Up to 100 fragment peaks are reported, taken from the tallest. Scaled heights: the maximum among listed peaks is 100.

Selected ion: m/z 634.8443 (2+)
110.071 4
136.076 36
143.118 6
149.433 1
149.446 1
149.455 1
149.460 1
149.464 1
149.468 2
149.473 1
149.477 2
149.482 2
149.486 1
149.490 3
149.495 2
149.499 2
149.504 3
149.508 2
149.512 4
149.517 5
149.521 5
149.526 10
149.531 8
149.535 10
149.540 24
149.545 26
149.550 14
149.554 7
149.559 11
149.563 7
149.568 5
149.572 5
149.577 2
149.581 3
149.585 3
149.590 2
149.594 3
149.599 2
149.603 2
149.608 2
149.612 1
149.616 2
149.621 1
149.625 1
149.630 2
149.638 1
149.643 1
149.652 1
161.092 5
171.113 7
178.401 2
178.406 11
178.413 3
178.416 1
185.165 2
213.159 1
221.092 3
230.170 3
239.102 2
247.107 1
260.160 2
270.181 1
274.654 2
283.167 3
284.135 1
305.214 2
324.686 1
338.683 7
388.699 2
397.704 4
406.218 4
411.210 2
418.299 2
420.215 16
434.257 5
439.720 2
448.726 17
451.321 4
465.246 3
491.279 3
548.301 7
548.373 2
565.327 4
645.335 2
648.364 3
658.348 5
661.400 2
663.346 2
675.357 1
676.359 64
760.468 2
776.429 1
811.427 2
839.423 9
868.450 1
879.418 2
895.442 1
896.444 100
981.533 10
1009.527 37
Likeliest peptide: (+304.21)-EGGQYGLVAA
Confidence: high, 99%
Other contenders: none
Mods: a TMTpro tag on the N-terminus; Calculated mass: 1267.6733 Da; Error: +0.6 ppm; Share of listed intensity explained: 50%; Cleavages seen: 8 of 9; Protein match: Trifunctional enzyme subunit beta, mitochondrial (HADHB, P55084); Protein positions: 448-457; Protein's organism: Homo sapiens; Specificity: one end was not made by the enzyme; Order not shown by the fragments: none
Peak annotations: 896.444 is b6; 676.359 is b4; 1009.527 is b7; 136.076 is Imm-Y; 981.533 is a7; 839.423 is b5; 171.113 is internal GL; 548.301 is b3; 143.118 is internal GL-CO; 434.257 is b1; 161.092 is y2; 658.348 is b4-H2O; 648.364 is a4; 221.092 is internal YG; 491.279 is b2; 811.427 is a5; 260.160 is y3; 879.418 is b6-NH3; 305.214 is tag ion; 185.165 is internal LV-CO; 270.181 is internal GLV; 213.159 is internal LV; 868.450 is a6

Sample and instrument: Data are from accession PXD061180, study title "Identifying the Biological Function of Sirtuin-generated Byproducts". organism=Homo sapiens. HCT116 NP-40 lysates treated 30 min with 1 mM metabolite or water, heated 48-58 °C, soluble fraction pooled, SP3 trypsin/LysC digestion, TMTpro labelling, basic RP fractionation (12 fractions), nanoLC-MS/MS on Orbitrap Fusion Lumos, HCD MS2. Recorded for this sample: strain: HCT116; material: cell lysate; extract: soluble fraction after 48-58 °C heat gradient; multiplexed treatments: water control, O-acetyl-ADP-ribose, ADP-ribose, nicotinamide, NAD, AMP (1 mM each). Proteins were cut into peptides with trypsin. Fragmentation by HCD; spectra measured on Orbitrap Fusion Lumos.